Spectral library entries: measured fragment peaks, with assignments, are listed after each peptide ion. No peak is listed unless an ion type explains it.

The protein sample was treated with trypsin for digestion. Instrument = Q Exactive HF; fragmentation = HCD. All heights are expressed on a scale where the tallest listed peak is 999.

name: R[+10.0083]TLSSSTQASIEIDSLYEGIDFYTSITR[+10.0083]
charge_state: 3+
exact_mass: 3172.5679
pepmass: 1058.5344
productMz: [243.134, 286.175, 293.113, 486.292, 506.259, 562.801, 587.339, 627.324, 636.327, 692.870, 750.400, 784.893, 793.899, 871.452, 897.471, 942.488, 1011.505, 1012.497, 1029.521, 1125.580, 1142.606, 1182.604, 1271.647, 1293.628, 1311.646, 1384.733, 1474.709, 1499.756, 1568.780, 1586.791, 1587.793, 1674.825, 1699.876, 1789.854, 1862.944]
i: [69, 121, 106, 161, 155, 188, 222, 92, 244, 69, 245, 161, 157, 167, 338, 264, 214, 738, 251, 224, 368, 999, 465, 84, 605, 173, 799, 169, 128, 114, 167, 127, 208, 169, 72]
label: ["IE internal", "y(2)", "YE internal", "y(4)", "b(10)-H2O++", "b(11)-H2O++", "y(5)", "b(12)-H2O++", "b(12)++", "b(13)++", "y(6)", "b(15)-H2O++", "b(15)++", "b(8)", "y(7)", "b(9)", "b(10)-H2O", "y(8)", "b(10)", "y(9)", "b(11)", "y(10)", "b(12)", "y(11)-H2O", "y(11)", "b(13)", "y(12)", "b(14)", "b(15)-H2O", "b(15)", "y(13)", "y(14)", "b(16)", "y(15)", "b(17)"]
Confidence in the match: secure

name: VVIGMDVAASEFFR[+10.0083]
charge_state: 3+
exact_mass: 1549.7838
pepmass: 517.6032
productMz: [120.081, 143.118, 171.113, 171.149, 185.127, 189.087, 199.144, 217.082, 304.096, 332.196, 403.165, 417.180, 479.264, 608.307, 615.317, 695.339, 714.385, 748.364, 766.376, 819.401, 837.413, 936.482, 1051.509, 1239.574]
i: [300, 999, 578, 707, 252, 84, 481, 88, 175, 140, 85, 401, 494, 313, 294, 893, 100, 81, 786, 87, 546, 100, 131, 87]
label: ["immonium F", "IG-CO internal", "IG internal", "a(2)", "y(1)", "SE-CO internal", "b(2)", "SE internal", "GMD internal", "y(2)", "GMDV internal", "IGMD internal", "y(3)", "y(4)", "b(6)", "y(5)", "b(7)", "y(6)-H2O", "y(6)", "y(7)-H2O", "y(7)", "y(8)", "y(9)", "y(11)"]
Confidence in the match: secure

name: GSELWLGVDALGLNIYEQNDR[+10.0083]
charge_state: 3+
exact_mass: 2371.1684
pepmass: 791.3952
productMz: [171.113, 185.128, 200.139, 215.139, 228.134, 243.134, 256.093, 272.124, 272.176, 274.103, 284.197, 300.155, 300.171, 343.161, 357.175, 387.187, 414.197, 542.256, 545.271, 555.258, 573.267, 671.298, 686.351, 834.362, 947.445, 1044.455, 1061.489, 1174.569, 1214.568, 1231.595, 1344.682]
i: [86, 215, 113, 75, 78, 65, 203, 80, 71, 223, 77, 92, 99, 73, 85, 135, 74, 226, 73, 74, 124, 366, 92, 999, 266, 70, 413, 77, 62, 392, 80]
label: ["LG internal", "y(1)", "LN-CO internal", "EL-CO internal", "LN internal", "EL internal", "b(3)-H2O", "GVD internal", "LW-CO internal", "b(3)", "LGL internal", "y(2)", "LW internal", "GVDA internal", "DALG internal", "b(4)", "y(3)", "y(4)", "a(5)", "b(5)-H2O", "b(5)", "y(5)", "b(6)", "y(6)", "y(7)", "y(8)-NH3", "y(8)", "y(9)", "y(10)-NH3", "y(10)", "y(11)"]
Confidence in the match: secure